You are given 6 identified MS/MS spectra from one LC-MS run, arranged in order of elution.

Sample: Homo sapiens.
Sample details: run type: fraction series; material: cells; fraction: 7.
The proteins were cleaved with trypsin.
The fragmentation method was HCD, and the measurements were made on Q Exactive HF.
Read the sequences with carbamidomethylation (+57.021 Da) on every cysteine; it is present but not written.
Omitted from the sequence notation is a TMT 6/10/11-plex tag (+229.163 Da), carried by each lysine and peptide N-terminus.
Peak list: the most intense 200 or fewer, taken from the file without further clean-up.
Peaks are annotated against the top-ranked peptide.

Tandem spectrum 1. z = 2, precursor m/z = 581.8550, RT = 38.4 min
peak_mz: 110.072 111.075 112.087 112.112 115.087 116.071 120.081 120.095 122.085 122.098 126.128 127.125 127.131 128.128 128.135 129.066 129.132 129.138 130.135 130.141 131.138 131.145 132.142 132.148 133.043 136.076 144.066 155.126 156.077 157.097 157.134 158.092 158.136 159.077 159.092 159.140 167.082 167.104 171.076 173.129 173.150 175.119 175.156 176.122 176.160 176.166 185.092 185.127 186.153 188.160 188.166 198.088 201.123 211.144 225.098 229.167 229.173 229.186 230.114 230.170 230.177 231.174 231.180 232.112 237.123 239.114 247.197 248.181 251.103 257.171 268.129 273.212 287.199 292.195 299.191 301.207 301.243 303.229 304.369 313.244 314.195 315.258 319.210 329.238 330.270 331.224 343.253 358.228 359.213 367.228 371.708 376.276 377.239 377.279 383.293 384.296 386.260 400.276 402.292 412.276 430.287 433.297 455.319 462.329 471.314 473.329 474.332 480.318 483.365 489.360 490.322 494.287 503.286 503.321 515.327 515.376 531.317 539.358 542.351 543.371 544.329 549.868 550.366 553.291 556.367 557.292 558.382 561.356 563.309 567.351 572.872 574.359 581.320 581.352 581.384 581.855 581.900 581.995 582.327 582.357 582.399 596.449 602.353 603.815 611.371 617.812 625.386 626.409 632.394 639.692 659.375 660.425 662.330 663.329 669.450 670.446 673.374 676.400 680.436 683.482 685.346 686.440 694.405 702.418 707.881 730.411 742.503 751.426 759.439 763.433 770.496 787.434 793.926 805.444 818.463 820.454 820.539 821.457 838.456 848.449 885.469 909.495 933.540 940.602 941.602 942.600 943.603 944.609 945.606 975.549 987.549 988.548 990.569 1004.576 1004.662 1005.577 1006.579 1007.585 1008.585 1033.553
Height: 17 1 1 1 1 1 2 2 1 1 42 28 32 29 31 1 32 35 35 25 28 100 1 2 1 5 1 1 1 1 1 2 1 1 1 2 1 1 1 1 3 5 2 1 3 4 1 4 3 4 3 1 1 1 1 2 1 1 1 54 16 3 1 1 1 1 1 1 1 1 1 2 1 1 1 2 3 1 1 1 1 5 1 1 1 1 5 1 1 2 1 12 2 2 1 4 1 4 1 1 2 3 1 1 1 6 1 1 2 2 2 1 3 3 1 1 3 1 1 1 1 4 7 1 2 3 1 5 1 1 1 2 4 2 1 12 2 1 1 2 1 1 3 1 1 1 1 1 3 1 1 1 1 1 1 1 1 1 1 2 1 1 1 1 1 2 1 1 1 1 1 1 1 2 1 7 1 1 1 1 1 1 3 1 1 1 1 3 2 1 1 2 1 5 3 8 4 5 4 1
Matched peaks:
y1 +K: 376.276
y3 +GQ: 561.356
y4 +A: 632.394
y5 +M: 763.433
y6 +G: 820.454
b1 +L: 343.253
b2 +G: 400.276
b3 +M: 531.317
b4 +A: 602.353
b5 +G: 659.375
b6 +Q: 787.434
y3-NH3: 544.329
a1: 315.258
a3: 503.321
a4: 574.359
a6: 759.439
prec++: 581.855
whole tag: 230.170
reporter ion: 126.128
reporter ion: 127.125
reporter ion: 127.131
reporter ion: 128.128
reporter ion: 128.135
reporter ion: 129.132
reporter ion: 129.138
reporter ion: 130.135
reporter ion: 130.141
reporter ion: 131.138
reporter ion: 131.145
reporter ion iso1: 132.142
reporter ion iso1: 132.148
whole tag iso1: 231.174
y1 iso1: 377.279
y6 iso1: 821.457
Top candidate: LGMAGQK
Match probability: 0.99
Also possible: none found
Calculated monoisotopic mass: 1161.6946 Da | Precursor error: +0.8 ppm | Explained intensity: 67% | Bonds covered: 6 of 6 | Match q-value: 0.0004 | Species: Homo sapiens | Order not shown by the fragments: none

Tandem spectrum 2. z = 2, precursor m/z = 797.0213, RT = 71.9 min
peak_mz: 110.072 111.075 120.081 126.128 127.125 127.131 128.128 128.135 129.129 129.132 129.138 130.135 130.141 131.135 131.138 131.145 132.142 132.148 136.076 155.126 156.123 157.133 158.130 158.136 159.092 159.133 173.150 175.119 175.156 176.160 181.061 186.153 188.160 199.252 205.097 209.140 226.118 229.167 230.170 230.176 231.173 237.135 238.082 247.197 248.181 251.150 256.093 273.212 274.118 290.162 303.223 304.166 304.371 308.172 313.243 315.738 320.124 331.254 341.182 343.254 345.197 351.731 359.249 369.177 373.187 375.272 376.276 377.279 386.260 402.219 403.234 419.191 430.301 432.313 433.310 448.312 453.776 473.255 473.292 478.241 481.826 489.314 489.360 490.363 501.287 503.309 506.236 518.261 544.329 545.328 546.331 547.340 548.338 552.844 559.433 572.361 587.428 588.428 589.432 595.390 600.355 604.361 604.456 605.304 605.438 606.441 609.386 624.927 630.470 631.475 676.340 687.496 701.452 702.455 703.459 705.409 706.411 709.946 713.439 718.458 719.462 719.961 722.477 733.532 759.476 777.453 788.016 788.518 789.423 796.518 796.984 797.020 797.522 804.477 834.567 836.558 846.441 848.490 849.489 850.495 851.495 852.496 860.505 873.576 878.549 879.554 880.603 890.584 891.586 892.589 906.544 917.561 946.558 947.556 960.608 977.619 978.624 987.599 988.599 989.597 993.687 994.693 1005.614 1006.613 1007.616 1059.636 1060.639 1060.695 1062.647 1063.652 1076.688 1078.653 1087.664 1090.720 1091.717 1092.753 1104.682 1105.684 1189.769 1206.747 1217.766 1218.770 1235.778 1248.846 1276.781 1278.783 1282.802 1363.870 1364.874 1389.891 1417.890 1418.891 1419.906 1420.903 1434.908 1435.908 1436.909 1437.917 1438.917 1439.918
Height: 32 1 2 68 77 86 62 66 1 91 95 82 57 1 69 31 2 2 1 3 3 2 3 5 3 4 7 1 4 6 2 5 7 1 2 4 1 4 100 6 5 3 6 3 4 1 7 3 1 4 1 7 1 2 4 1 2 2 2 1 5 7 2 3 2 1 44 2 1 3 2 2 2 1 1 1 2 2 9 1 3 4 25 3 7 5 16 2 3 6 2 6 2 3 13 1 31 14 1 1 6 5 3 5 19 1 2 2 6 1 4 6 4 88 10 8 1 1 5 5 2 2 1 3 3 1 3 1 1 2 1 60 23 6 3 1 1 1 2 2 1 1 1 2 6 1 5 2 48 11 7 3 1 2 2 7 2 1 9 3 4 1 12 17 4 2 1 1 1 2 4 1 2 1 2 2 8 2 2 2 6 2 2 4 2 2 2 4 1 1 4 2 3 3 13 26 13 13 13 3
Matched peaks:
y1 +K: 376.276
y2 +K: 733.532
y3 +F: 880.603
y4 +L: 993.687
y5 +V: 1092.753
y7 +GV: 1248.846
y7++: 624.927
b1 +D: 345.197
b2 +G: 402.219
b3 +V: 501.287
b4 +V: 600.355
b5 +L: 713.439
b6 +F: 860.505
b7 +K: 1217.766
b7++: 609.386
y1-NH3: 359.249
a3: 473.292
a4: 572.361
a7: 1189.769
prec-H2O++: 788.016
prec++: 797.020
immonium F: 120.081
whole tag: 230.170
reporter ion: 126.128
reporter ion: 127.125
reporter ion: 127.131
reporter ion: 128.128
reporter ion: 128.135
reporter ion: 129.129
reporter ion: 129.132
reporter ion: 129.138
reporter ion: 130.135
reporter ion: 130.141
reporter ion: 131.135
reporter ion: 131.138
reporter ion: 131.145
reporter ion iso1: 132.142
reporter ion iso1: 132.148
whole tag iso1: 231.173
y1 iso1: 377.279
prec-H2O++ iso1: 788.518
prec++ iso1: 797.522
y4 iso1: 994.693
b7 iso1: 1218.770
Top candidate: DGVVLFKK
Match probability: 0.90
Also possible: none found
Calculated monoisotopic mass: 1592.0270 Da | Precursor error: +0.7 ppm | Explained intensity: 58% | Bonds covered: 7 of 7 | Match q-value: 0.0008 | Species: Homo sapiens | Order not shown by the fragments: none

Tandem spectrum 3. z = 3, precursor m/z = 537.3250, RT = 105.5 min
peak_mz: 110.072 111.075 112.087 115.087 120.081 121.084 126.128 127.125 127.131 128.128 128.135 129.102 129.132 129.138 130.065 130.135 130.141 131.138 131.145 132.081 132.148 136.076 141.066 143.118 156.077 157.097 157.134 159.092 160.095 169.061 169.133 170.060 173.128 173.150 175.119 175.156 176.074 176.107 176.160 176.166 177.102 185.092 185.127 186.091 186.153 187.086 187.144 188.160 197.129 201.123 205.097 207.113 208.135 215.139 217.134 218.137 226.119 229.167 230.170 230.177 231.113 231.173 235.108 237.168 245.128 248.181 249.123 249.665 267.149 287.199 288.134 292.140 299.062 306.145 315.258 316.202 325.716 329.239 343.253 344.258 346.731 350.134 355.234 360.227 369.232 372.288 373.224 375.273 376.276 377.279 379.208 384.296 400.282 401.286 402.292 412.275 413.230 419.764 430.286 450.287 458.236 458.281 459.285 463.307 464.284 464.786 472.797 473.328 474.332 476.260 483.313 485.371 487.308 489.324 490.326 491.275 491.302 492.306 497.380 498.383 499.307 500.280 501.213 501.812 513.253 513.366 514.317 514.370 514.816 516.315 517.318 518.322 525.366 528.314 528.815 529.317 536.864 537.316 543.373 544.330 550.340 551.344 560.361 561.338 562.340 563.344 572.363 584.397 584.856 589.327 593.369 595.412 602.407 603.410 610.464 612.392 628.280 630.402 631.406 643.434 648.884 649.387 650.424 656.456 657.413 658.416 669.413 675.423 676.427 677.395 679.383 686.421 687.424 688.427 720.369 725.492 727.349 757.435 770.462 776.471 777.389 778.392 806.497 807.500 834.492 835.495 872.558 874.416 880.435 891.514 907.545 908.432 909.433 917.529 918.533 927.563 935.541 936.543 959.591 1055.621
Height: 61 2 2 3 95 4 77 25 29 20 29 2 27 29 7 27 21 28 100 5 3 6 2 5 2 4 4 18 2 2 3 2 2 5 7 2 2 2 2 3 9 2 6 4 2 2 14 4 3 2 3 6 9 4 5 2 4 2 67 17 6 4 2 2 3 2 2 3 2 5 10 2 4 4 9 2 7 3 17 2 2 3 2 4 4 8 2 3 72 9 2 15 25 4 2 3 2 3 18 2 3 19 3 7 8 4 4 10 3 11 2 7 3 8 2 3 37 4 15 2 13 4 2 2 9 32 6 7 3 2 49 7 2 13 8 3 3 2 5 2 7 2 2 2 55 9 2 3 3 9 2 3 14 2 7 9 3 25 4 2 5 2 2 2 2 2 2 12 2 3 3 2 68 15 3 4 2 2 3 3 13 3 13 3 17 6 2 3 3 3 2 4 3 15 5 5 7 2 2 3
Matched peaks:
y1 +K: 376.276
y2 +D: 491.302
y3 +A: 562.340
y4 +L: 675.423
y5 +T: 776.471
b1 +I: 343.253
b2 +S: 430.286
b3 +S: 517.318
b4 +I: 630.402
b5 +G: 687.424
b6 +F: 834.492
b7 +T: 935.541
y3-H2O: 544.330
y4-H2O: 657.413
b2-H2O: 412.275
b3-H2O: 499.307
b4-H2O: 612.392
b5-H2O: 669.413
b7-H2O: 917.529
a1: 315.258
a3: 489.324
a4: 602.407
a6: 806.497
a7: 907.545
LA-CO internal: 157.134
SI-CO internal: 173.128
GF-CO internal: 177.102
LA internal: 185.127
TL-CO internal: 187.144
TL-H2O internal: 197.129
SI internal: 201.123
GF internal: 205.097
TL internal: 215.139
FT-H2O internal: 231.113
FT internal: 249.123
GFT-H2O internal: 288.134
GFT internal: 306.145
immonium F: 120.081
whole tag: 230.170
reporter ion: 126.128
reporter ion: 127.125
reporter ion: 127.131
reporter ion: 128.128
reporter ion: 128.135
reporter ion: 129.132
reporter ion: 129.138
reporter ion: 130.135
reporter ion: 130.141
reporter ion: 131.138
reporter ion: 131.145
immonium F iso1: 121.084
reporter ion iso1: 132.148
whole tag iso1: 231.173
b1 iso1: 344.258
y1 iso1: 377.279
a3 iso1: 490.326
y2 iso1: 492.306
b3 iso1: 518.322
y3 iso1: 563.344
a4 iso1: 603.410
b4 iso1: 631.406
y4 iso1: 676.427
b5 iso1: 688.427
a6 iso1: 807.500
b6 iso1: 835.495
b7-H2O iso1: 918.533
b7 iso1: 936.543
Top candidate: ISSIGFTLADK
Match probability: 0.99
Also possible: none found
Calculated monoisotopic mass: 1608.9493 Da | Precursor error: +2.4 ppm | Explained intensity: 65% | Bonds covered: 10 of 10 | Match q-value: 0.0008 | Species: Homo sapiens | Order not shown by the fragments: none

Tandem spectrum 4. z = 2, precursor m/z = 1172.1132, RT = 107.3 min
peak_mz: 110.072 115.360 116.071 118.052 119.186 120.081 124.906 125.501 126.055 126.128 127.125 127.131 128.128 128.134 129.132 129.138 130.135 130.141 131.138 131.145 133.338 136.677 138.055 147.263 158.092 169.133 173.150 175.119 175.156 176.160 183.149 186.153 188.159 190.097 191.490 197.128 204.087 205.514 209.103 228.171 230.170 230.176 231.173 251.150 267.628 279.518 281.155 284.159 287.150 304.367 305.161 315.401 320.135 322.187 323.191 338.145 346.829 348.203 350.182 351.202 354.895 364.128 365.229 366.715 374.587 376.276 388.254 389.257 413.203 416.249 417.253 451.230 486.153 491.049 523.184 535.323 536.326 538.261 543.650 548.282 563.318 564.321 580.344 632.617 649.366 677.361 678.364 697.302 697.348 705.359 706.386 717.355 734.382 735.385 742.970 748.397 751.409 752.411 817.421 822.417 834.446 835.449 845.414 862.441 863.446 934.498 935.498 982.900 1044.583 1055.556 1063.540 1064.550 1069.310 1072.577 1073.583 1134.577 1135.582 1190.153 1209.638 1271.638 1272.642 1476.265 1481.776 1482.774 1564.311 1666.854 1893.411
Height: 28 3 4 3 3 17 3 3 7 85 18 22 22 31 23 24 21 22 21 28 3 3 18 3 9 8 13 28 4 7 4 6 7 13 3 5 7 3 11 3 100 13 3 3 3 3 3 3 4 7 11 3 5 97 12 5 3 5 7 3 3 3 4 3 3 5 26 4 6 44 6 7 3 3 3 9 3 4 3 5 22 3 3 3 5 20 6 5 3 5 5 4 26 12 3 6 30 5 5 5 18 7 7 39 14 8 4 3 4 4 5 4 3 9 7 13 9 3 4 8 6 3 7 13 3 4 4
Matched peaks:
y1 +R: 175.119
y2 +F: 322.187
y4 +TD: 538.261
y8: 934.498
y9 +E: 1063.540
y10 +A: 1134.577
y11 +H: 1271.638
y13 +PI: 1481.776
y15 +GQ: 1666.854
b1 +W: 416.249
b2 +F: 563.318
b3 +N: 677.361
b4 +G: 734.382
b5 +Q: 862.441
b7 +PI: 1072.577
b8 +H: 1209.638
b10++ +AE: 705.359
y1-NH3: 158.092
y2-NH3: 305.161
b4-NH3: 717.355
b5-NH3: 845.414
b7-NH3: 1055.556
a1: 388.254
a2: 535.323
a3: 649.366
a4: 706.386
a5: 834.446
a7: 1044.583
PV-CO internal: 169.133
PV internal: 197.128
HA internal: 209.103
IH internal: 251.150
SPV internal: 284.159
HAE-H2O internal: 320.135
HAE internal: 338.145
PIH internal: 348.203
PVTD internal: 413.203
IHAE internal: 451.230
PIHAE internal: 548.282
immonium H: 110.072
immonium F: 120.081
whole tag: 230.170
reporter ion: 126.128
reporter ion: 127.125
reporter ion: 127.131
reporter ion: 128.128
reporter ion: 128.134
reporter ion: 129.132
reporter ion: 129.138
reporter ion: 130.135
reporter ion: 130.141
reporter ion: 131.138
reporter ion: 131.145
whole tag iso1: 231.173
y2 iso1: 323.191
a1 iso1: 389.257
b1 iso1: 417.253
a2 iso1: 536.326
b2 iso1: 564.321
b3 iso1: 678.364
b4 iso1: 735.385
a5 iso1: 835.449
b5 iso1: 863.446
y8 iso1: 935.498
y9 iso1: 1064.550
b7 iso1: 1073.583
y10 iso1: 1135.582
y11 iso1: 1272.642
Top candidate: WFNGQPIHAELSPVTDFR
Match probability: 0.99
Also possible: none found
Calculated monoisotopic mass: 2342.2011 Da | Precursor error: +4.6 ppm | Explained intensity: 78% | Bonds covered: 12 of 17 | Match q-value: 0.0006 | Species: Homo sapiens | Order not shown by the fragments: P6-I7, L11-V14, T15-D16

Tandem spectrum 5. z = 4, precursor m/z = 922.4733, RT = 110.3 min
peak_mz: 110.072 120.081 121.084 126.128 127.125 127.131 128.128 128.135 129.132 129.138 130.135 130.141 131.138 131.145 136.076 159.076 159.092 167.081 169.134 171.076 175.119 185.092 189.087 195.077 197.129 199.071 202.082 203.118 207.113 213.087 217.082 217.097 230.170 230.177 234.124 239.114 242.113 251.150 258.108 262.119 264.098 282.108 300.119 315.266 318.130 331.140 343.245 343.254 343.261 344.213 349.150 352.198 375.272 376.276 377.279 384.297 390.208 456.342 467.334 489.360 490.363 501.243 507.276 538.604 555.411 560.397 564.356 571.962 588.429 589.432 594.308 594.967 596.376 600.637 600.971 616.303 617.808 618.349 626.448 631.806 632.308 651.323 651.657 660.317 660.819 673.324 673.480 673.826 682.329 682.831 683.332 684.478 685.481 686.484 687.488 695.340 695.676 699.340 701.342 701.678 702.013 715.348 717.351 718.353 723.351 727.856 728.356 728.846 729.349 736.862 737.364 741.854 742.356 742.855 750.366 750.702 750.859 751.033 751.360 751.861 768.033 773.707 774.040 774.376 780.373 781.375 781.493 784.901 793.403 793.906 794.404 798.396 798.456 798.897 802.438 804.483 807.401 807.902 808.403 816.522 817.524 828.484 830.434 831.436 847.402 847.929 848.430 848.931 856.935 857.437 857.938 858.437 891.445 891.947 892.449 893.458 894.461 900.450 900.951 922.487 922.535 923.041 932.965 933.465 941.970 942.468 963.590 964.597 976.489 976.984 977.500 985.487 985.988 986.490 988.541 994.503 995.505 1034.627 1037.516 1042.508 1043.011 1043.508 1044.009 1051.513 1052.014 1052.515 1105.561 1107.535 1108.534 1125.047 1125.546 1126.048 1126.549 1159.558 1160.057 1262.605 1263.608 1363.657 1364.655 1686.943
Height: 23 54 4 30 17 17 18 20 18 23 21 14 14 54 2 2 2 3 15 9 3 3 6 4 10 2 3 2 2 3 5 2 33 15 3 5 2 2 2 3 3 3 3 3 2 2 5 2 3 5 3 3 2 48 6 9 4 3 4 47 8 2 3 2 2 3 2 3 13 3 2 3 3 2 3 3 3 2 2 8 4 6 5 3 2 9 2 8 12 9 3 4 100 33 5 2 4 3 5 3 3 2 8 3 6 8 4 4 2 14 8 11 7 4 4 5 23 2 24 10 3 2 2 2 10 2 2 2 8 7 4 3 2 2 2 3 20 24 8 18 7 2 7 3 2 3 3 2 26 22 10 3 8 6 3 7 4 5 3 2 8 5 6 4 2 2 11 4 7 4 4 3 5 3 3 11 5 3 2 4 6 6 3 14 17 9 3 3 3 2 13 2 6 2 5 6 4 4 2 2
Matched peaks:
y1 +K: 376.276
y2 +L: 489.360
y3 +V: 588.429
y4 +P: 685.481
y4++: 343.245
y5 +M: 816.522
y6 +F: 963.590
y7 +A: 1034.627
b1 +N: 344.213
b2 +Y: 507.276
b3 +S: 594.308
b4 +E: 723.351
b5 +G: 780.373
b6 +L: 893.458
b7 +T: 994.503
b8 +M: 1125.546
b9 +H: 1262.605
b9++: 631.806
b10 +T: 1363.657
b10++: 682.329
b11++ +H: 750.859
b12++ +I: 807.401
b12+++: 538.604
b13++ +V: 856.935
b14++ +S: 900.450
b14+++: 600.637
b17++ +TSN: 1051.513
b17+++: 701.342
b18++ +F: 1125.047
b18+++: 750.366
b7-H2O: 976.489
b8-H2O: 1107.535
b10-H2O++: 673.324
b11-H2O++: 741.854
b12-H2O++: 798.396
b13-H2O++: 847.929
b13-NH3++: 848.430
b14-H2O++: 891.445
b15-H2O++: 941.970
b16-H2O++: 985.487
b17-H2O++: 1042.508
b19-H2O++: 1159.558
b19-NH3++: 1160.057
SA internal: 159.076
PV-CO internal: 169.134
ST-H2O internal: 171.076
ST internal: 189.087
PV internal: 197.129
SE-H2O internal: 199.071
SN internal: 202.082
SE internal: 217.082
NF-CO internal: 234.124
HT internal: 239.114
HI internal: 251.150
NF internal: 262.119
SET-H2O internal: 300.119
SET internal: 318.130
SNF-H2O internal: 331.140
SNF internal: 349.150
THI internal: 352.198
immonium H: 110.072
immonium F: 120.081
immonium Y: 136.076
whole tag: 230.170
reporter ion: 126.128
reporter ion: 127.125
reporter ion: 127.131
reporter ion: 128.128
reporter ion: 128.135
reporter ion: 129.132
reporter ion: 129.138
reporter ion: 130.135
reporter ion: 130.141
reporter ion: 131.138
reporter ion: 131.145
immonium F iso1: 121.084
y1 iso1: 377.279
y2 iso1: 490.363
y3 iso1: 589.432
b14+++ iso1: 600.971
b9++ iso1: 632.308
b10-H2O++ iso1: 673.826
b10++ iso1: 682.831
b10++ iso2: 683.332
y4 iso1: 686.484
y4 iso2: 687.488
b17+++ iso1: 701.678
b17+++ iso2: 702.013
b11-H2O++ iso1: 742.356
b11-H2O++ iso2: 742.855
b18+++ iso1: 750.702
b18+++ iso2: 751.033
b11++ iso1: 751.360
b11++ iso2: 751.861
b5 iso1: 781.375
b12-H2O++ iso1: 798.897
b12++ iso1: 807.902
b12++ iso2: 808.403
y5 iso1: 817.524
b13-NH3++ iso1: 848.931
b13++ iso1: 857.437
b13++ iso2: 857.938
b13++ iso3: 858.437
b14-H2O++ iso1: 891.947
b14-H2O++ iso2: 892.449
b6 iso1: 894.461
b14++ iso1: 900.951
b15-H2O++ iso1: 942.468
y6 iso1: 964.597
b7-H2O iso1: 977.500
b16-H2O++ iso1: 985.988
b16-H2O++ iso2: 986.490
b7 iso1: 995.505
b17-H2O++ iso1: 1043.011
b17-H2O++ iso2: 1043.508
b17-H2O++ iso3: 1044.009
b17++ iso1: 1052.014
b17++ iso2: 1052.515
b8-H2O iso1: 1108.534
b8 iso1: 1126.549
b9 iso1: 1263.608
b10 iso1: 1364.655
Top candidate: NYSEGLTMHTHIVSTSNFSETSAFMPVLK
Match probability: 0.99
Also possible: none found
Calculated monoisotopic mass: 3685.8526 Da | Precursor error: +3.1 ppm | Explained intensity: 81% | Bonds covered: 23 of 28 | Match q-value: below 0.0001 | Species: Homo sapiens | Order not shown by the fragments: T15-N17, S19-S22
Probably mixed in: VASMPLISSTCDM(+15.99)VSAAYASTK, charge 3, m/z 922.14; its peaks: y3 564.356, b4 618.349, y5 798.456, b6 828.484

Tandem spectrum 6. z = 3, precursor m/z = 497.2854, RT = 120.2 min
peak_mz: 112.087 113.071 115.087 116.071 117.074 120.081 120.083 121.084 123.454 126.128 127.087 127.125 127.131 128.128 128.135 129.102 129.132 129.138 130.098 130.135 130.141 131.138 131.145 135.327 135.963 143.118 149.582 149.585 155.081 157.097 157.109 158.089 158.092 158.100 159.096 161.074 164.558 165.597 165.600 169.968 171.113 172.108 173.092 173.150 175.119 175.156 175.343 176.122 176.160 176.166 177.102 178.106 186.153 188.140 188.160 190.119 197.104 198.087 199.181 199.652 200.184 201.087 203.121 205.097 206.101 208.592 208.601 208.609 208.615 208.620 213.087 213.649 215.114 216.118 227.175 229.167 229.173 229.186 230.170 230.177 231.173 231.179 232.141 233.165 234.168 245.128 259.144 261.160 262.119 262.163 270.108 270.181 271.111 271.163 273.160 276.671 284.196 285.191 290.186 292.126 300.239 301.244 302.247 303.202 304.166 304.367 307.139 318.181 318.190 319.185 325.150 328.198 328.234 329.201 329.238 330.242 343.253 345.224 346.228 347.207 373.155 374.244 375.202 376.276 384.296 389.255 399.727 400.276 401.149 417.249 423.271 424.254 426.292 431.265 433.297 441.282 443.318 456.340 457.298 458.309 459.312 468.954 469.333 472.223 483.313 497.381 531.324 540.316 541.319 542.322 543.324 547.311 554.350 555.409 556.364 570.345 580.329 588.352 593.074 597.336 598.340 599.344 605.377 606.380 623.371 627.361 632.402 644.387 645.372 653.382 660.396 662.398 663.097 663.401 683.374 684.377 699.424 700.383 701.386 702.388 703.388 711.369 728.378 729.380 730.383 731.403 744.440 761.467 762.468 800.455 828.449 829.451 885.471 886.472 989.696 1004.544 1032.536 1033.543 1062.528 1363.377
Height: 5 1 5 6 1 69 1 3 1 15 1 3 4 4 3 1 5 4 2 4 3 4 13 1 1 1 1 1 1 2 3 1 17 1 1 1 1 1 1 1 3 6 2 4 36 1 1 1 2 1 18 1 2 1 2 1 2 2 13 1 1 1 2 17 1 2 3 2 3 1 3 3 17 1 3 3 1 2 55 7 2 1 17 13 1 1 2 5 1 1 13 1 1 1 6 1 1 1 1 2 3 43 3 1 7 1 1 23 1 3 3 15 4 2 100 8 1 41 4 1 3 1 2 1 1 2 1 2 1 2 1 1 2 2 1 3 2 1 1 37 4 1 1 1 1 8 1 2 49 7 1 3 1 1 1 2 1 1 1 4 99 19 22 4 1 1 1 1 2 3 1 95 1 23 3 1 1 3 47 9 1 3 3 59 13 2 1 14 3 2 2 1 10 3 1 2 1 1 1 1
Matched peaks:
y1 +R: 175.119
y2 +G: 232.141
y3 +I: 345.224
y4 +I: 458.309
y5 +F: 605.377
y6 +G: 662.398
y7 +V: 761.467
b1 +V: 329.238
b2 +P: 426.292
b3 +D: 541.319
b4 +G: 598.340
b5 +M: 729.380
b6 +V: 828.449
b7 +G: 885.471
b8 +F: 1032.536
y1-H2O: 157.109
y1-NH3: 158.092
y2-NH3: 215.114
y3-NH3: 328.198
y4-NH3: 441.282
y5-NH3: 588.352
y6-NH3: 645.372
y7-NH3: 744.440
b4-H2O: 580.329
b5-H2O: 711.369
a1: 301.244
a4: 570.345
a5: 701.386
a6: 800.455
a8: 1004.544
VG-CO internal: 129.102
IG-CO internal: 143.118
VG internal: 157.097
IG internal: 171.113
GF-CO internal: 177.102
II-CO internal: 199.181
GF internal: 205.097
PD internal: 213.087
II internal: 227.175
FI-CO internal: 233.165
FI internal: 261.160
PDG internal: 270.108
IIG internal: 284.196
VGF internal: 304.166
GFI internal: 318.181
FII internal: 374.244
PDGM internal: 401.149
VGFI internal: 417.249
GFII internal: 431.265
immonium R-NH3: 112.087
immonium F: 120.081
whole tag: 230.170
reporter ion: 126.128
reporter ion: 127.125
reporter ion: 127.131
reporter ion: 128.128
reporter ion: 128.135
reporter ion: 129.132
reporter ion: 129.138
reporter ion: 130.135
reporter ion: 130.141
reporter ion: 131.138
reporter ion: 131.145
immonium F iso1: 121.084
y1-NH3 iso1: 159.096
y1 iso1: 176.122
GF-CO internal iso1: 178.106
II-CO internal iso1: 200.184
GF internal iso1: 206.101
y2-NH3 iso1: 216.118
whole tag iso1: 231.173
FI-CO internal iso1: 234.168
FI internal iso1: 262.163
PDG internal iso1: 271.111
a1 iso1: 302.247
GFI internal iso1: 319.185
y3-NH3 iso1: 329.201
b1 iso1: 330.242
y3 iso1: 346.228
y4 iso1: 459.312
b3 iso1: 542.322
b3 iso2: 543.324
b4 iso1: 599.344
y5 iso1: 606.380
y6 iso1: 663.401
a5 iso1: 702.388
a5 iso2: 703.388
b5 iso1: 730.383
y7 iso1: 762.468
b6 iso1: 829.451
b7 iso1: 886.472
b8 iso1: 1033.543
Top candidate: VPDGMVGFIIGR
Match probability: 0.99
Also possible: none found
Calculated monoisotopic mass: 1488.8326 Da | Precursor error: +1.2 ppm | Explained intensity: 87% | Bonds covered: 11 of 11 | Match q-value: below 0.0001 | Species: Homo sapiens | Order not shown by the fragments: none